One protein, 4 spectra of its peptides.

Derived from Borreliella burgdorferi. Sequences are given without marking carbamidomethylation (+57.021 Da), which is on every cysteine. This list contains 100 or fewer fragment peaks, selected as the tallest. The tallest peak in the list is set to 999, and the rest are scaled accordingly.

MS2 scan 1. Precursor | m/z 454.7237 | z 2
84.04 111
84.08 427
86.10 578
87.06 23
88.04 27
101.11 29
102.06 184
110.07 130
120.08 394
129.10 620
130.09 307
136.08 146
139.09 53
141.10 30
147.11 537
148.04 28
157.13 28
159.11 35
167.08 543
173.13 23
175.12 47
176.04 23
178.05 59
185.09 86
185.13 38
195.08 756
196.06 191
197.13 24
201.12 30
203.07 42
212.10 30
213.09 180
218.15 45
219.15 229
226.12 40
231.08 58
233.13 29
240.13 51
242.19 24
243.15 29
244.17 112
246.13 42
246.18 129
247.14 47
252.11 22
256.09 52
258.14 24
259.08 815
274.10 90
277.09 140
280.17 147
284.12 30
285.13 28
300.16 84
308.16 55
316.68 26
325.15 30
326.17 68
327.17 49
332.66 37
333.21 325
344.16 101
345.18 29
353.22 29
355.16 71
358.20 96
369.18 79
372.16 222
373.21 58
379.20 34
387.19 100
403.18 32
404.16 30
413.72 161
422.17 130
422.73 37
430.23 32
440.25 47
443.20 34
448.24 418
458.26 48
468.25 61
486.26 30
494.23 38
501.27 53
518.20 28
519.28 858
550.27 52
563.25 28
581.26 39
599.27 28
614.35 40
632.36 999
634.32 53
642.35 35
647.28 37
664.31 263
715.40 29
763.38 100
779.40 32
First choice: EM(ox)LAN(deam)SVK
Reliability: confident, 99%
Peak labels: [(84.04, "immonium E-H2O"), (84.08, "immonium K-NH3"), (86.10, "immonium L/I"), (101.11, "immonium K"), (102.06, "a(1)+"), (129.10, "y(1)-H2O+"), (130.09, "y(1)-NH3+"), (147.11, "y(1)+"), (157.13, "int LA-CO"), (185.13, "int LA"), (203.07, "int N(deam)S"), (213.09, "b(2)-CH4SO+"), (246.18, "y(2)+"), (256.09, "int AN(deam)S-H2O"), (259.08, "b(2)-H2O+"), (274.10, "int AN(deam)S"), (277.09, "b(2)+"), (300.16, "int LAN(deam)"), (316.68, "y(6)++"), (326.17, "b(3)-CH4SO+"), (333.21, "y(3)+"), (372.16, "b(3)-H2O+"), (387.19, "int LAN(deam)S"), (422.73, "prec-CH4SO++"), (430.23, "y(4)-H2O+"), (443.20, "b(4)-H2O+"), (448.24, "y(4)+"), (501.27, "y(5)-H2O+"), (519.28, "y(5)+"), (599.27, "b(6)-CH4SO+"), (614.35, "y(6)-H2O+"), (632.36, "y(6)+"), (715.40, "y(7)-CH4SO+"), (779.40, "y(7)+")]

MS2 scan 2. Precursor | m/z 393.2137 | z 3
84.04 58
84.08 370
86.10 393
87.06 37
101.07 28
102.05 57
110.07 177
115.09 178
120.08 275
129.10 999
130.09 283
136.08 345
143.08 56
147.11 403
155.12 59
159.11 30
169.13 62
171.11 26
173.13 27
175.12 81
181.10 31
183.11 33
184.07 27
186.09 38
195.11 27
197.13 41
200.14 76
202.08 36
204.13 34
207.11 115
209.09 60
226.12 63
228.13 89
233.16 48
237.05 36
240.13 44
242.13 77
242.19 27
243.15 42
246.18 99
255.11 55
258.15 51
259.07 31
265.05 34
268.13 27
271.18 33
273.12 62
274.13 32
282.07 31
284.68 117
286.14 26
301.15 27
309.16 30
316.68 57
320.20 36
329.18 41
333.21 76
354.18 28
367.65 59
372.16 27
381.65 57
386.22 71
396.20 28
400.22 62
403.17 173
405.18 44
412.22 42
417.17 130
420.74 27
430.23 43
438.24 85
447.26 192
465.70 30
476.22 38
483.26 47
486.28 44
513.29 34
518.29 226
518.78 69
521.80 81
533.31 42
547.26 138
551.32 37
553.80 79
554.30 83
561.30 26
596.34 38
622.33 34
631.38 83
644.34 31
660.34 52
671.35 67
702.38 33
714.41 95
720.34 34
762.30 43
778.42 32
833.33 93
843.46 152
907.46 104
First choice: AAKEM(ox)LANSVK
Reliability: confident, 99%
Peak labels: [(84.04, "immonium E-H2O"), (84.08, "immonium K-NH3"), (86.10, "immonium L/I"), (87.06, "immonium N"), (102.05, "immonium E"), (115.09, "a(2)+"), (129.10, "y(1)-H2O+"), (130.09, "y(1)-NH3+"), (143.08, "b(2)+"), (147.11, "y(1)+"), (246.18, "y(2)+"), (255.11, "int ANS-H2O"), (271.18, "b(3)+"), (273.12, "int ANS"), (274.13, "b(5)++"), (301.15, "int NSV"), (329.18, "int AKE"), (333.21, "y(3)+"), (400.22, "b(4)+"), (405.18, "int KEM(ox)"), (430.23, "y(4)-NH3+"), (447.26, "y(4)+"), (476.22, "int AKEM(ox)"), (483.26, "b(5)-CH4SO+"), (518.29, "y(5)+"), (521.80, "y(10)-CH4SO++"), (547.26, "b(5)+"), (553.80, "y(10)++"), (554.30, "y(10)++ M+1"), (596.34, "b(6)-CH4SO+"), (631.38, "y(6)+"), (660.34, "b(6)+"), (714.41, "y(7)-CH4SO+"), (778.42, "y(7)+"), (843.46, "y(8)-CH4SO+"), (907.46, "y(8)+")]

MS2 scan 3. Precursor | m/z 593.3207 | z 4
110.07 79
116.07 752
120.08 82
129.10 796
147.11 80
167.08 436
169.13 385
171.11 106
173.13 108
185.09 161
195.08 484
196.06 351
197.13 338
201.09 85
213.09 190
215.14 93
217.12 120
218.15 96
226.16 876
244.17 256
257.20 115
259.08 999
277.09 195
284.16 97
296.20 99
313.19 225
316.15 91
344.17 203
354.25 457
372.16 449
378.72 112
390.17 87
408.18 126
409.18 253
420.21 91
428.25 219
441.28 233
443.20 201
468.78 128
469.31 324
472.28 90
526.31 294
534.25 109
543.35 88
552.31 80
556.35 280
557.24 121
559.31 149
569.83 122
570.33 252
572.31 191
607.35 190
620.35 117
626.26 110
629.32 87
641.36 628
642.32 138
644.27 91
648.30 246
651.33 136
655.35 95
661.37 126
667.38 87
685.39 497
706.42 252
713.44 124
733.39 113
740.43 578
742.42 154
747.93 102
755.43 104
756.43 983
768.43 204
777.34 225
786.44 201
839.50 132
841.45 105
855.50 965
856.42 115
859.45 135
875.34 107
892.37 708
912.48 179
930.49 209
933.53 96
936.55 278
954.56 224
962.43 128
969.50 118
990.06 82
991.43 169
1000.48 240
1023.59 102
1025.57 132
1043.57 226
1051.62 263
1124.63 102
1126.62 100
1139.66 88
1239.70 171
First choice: EM(ox)LANSVKELTSPVVAESPKKP
Reliability: confident, 99%
Peak labels: [(116.07, "y(1)+"), (213.09, "b(2)-CH4SO+"), (226.16, "y(2)-H2O+"), (244.17, "y(2)+"), (259.08, "b(2)-H2O+"), (277.09, "b(2)+"), (284.16, "int SPV"), (296.20, "int PVV"), (313.19, "int SPK"), (354.25, "y(3)-H2O+"), (372.16, "b(3)-H2O+"), (378.72, "y(7)++"), (390.17, "b(3)+"), (428.25, "y(8)++"), (441.28, "int SPKK"), (443.20, "b(4)-H2O+"), (468.78, "y(9)-H2O++"), (469.31, "y(4)+"), (472.28, "int KELT"), (526.31, "y(10)++"), (556.35, "y(5)+"), (557.24, "b(5)-H2O+"), (569.83, "y(11)++"), (620.35, "y(12)++"), (644.27, "b(6)-H2O+"), (651.33, "b(12)-H2O++"), (667.38, "y(6)-H2O+"), (685.39, "y(6)+"), (756.43, "y(7)+"), (855.50, "y(8)+"), (936.55, "y(9)-H2O+"), (954.56, "y(9)+"), (1000.48, "b(9)-H2O+"), (1051.62, "y(10)+"), (1239.70, "y(12)+")]

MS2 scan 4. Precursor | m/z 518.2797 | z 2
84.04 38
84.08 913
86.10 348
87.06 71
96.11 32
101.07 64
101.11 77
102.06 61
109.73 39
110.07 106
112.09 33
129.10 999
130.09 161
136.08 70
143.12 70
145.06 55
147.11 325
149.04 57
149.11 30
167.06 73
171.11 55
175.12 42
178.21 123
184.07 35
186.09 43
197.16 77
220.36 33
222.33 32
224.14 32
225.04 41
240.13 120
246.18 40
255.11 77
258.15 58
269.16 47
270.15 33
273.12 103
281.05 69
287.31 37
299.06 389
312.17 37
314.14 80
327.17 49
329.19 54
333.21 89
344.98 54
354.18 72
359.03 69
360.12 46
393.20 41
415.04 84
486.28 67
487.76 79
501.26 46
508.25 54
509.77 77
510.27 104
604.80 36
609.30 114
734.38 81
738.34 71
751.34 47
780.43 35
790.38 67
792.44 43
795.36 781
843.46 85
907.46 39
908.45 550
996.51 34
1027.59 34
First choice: KEM(ox)LANSVK
Reliability: confident, 99%
Peak labels: [(84.04, "immonium E-H2O"), (84.08, "immonium K-NH3"), (86.10, "immonium L/I"), (87.06, "immonium N"), (101.11, "a(1)+"), (102.06, "immonium E"), (129.10, "y(1)-H2O+"), (130.09, "y(1)-NH3+"), (147.11, "y(1)+"), (240.13, "b(2)-H2O+"), (246.18, "y(2)+"), (258.15, "b(2)+"), (333.21, "y(3)+"), (486.28, "prec-CH4SO++"), (501.26, "y(5)-NH3+"), (509.77, "prec-NH3++"), (790.38, "b(7)+"), (843.46, "y(8)-CH4SO+"), (907.46, "y(8)+")]

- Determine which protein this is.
  Outer surface protein C (ospC, Q44977).

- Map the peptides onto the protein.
  AAKEMLANSVK (187-197), KEMLANSVK (189-197), EMLANSVK (190-197), EMLANSVKELTSPVVAESPKKP (190-211).

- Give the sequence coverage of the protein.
  12%, that is 25 of 211 residues.